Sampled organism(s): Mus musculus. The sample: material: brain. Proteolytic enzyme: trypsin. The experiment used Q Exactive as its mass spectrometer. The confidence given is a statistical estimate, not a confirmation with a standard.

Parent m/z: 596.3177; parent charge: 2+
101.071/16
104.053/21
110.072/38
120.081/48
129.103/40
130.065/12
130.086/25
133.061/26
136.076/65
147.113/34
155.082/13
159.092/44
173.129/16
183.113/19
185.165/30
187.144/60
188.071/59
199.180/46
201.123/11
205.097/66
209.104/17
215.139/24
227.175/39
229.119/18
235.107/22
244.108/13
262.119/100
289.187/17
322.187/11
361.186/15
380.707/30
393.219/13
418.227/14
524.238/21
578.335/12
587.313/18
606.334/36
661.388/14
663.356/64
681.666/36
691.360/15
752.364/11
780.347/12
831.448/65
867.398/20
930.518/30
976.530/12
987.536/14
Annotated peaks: 205.10 y1 +W, 262.12 y2 +G, 361.19 y3 +V, 209.10 b2 +AH, 322.19 b3 +L, 393.22 b4 +A, 606.33 b7 +GGV, 663.36 b8 +G, 380.71 b9++ +P, 831.45 b10 +A, 930.52 b11 +V, 987.54 b12 +G, 244.11 y2-H2O, 587.31 parent-H2O++, 155.08 internal-GP, 110.07 H immonium, 159.09 W immonium
Ranked matches:
1. AHLAGGVGPAVGW: confident
Calculated monoisotopic mass: 1190.6196 Da
Precursor mass error: +1.0 ppm
Intensity explained: 42%
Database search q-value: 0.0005
Protein match: BTB/POZ domain-containing protein 17 (Btbd17, Q9DB72)
Measured neutral mass: 1190.621 Da
Specificity: one end was not made by the enzyme
Order not fixed by the main ion series: A1-H2, G5-V7